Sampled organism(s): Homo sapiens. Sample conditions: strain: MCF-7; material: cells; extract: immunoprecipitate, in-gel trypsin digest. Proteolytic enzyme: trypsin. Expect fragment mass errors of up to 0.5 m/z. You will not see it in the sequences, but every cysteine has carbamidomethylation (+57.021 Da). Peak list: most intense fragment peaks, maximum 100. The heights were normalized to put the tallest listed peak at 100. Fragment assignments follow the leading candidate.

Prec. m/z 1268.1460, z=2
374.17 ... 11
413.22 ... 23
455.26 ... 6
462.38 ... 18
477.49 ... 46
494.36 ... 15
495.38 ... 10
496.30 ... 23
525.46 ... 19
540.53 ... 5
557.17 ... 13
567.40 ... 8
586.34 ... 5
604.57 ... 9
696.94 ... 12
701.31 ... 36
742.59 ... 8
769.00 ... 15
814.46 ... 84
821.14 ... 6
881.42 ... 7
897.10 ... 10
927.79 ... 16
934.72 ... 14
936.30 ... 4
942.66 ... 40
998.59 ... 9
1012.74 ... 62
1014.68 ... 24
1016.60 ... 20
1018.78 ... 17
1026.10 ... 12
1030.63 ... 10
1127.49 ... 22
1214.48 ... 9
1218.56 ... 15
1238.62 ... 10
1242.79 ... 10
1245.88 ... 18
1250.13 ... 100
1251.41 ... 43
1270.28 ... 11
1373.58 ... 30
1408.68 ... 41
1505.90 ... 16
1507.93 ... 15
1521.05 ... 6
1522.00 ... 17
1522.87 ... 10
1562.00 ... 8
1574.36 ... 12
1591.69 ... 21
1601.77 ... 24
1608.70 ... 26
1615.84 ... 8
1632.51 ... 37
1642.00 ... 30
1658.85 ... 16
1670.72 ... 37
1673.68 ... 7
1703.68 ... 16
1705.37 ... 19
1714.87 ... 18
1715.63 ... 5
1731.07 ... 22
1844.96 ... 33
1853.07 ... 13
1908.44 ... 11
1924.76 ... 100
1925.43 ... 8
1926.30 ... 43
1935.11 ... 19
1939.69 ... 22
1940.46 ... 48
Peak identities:
- y(4)+, 586.34
- y(5)+ +D, 701.31
- y(6)+ +L, 814.46
- y(8)+ +SL, 1014.68
- y(9)+ +L, 1127.49
- y(13)+, 1601.77
- y(14)+ +L, 1714.87
- y(16)+ +PI, 1924.76
- y(17)++ +V, 1012.74
- b(4)+, 455.26
- b(9)+, 934.72
- b(13)+, 1408.68
- b(14)+ +L, 1522.00
- b(15)+ +S, 1608.70
- y(10)-H2O+, 1238.62
- b(5)-H2O+, 494.36
- b(15)-NH3+, 1591.69
- b(14)+ M+1, 1522.87
What it could be:
  [Acetyl]-QGLNGVPILSEEELSLLDEFYK, 85%
Modifications: acetylation on the N-terminus | Elemental formula: C115H179N25O39 | Theoretical neutral mass: 2534.2792 Da | Precursor error: -0.7 ppm | Explained intensity: 34% | Bonds covered: 11 of 21 | Source protein: Caprin-1 (CAPRIN1, Q14444) | Location: 170-191 | Organism: Homo sapiens | Precursor neutral mass: 2534.277 Da